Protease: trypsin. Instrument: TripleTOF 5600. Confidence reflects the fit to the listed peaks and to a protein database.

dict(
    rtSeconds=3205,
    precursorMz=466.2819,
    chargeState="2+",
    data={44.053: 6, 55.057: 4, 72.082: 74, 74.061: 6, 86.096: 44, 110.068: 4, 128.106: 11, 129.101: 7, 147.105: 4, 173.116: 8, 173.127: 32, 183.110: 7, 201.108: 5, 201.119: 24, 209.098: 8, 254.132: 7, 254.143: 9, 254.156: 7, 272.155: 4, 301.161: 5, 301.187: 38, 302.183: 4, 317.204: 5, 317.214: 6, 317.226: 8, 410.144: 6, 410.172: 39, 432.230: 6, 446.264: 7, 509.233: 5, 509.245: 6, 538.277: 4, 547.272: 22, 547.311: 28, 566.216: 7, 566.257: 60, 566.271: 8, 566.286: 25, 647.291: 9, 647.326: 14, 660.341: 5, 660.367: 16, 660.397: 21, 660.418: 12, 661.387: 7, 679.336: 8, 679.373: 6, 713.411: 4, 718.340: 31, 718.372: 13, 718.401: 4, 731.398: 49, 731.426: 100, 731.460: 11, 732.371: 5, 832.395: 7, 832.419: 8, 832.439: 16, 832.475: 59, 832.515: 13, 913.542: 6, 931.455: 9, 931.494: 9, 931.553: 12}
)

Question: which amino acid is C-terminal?
K, that is, lysine.

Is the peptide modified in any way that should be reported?
Negative.

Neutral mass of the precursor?
A neutral mass of 930.549 Da follows from (m/z − 1.00728) × 2.

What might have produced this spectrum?
VTALTEGIK, 0.99

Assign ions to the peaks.
m/z 72.082: imm V
m/z 74.061: imm T
m/z 86.096: imm L/I
m/z 129.101: y1-H2O
m/z 173.127: a2
m/z 183.110: b2-H2O
m/z 201.119: b2
m/z 254.156: b3-H2O
m/z 272.155: b3
m/z 317.214: y3
m/z 446.264: y4
m/z 547.311: y5
m/z 660.397: y6
m/z 713.411: y7-H2O
m/z 731.426: y7
m/z 832.475: y8
m/z 931.553: prec

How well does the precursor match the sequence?
Calculated m/z: 466.2766; error: +11.4 ppm.

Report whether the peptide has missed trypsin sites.
No site was missed.

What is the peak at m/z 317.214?
The peak at m/z 317.214 is the ion y3, which here means the last 3 residues (GIK), charge 1+.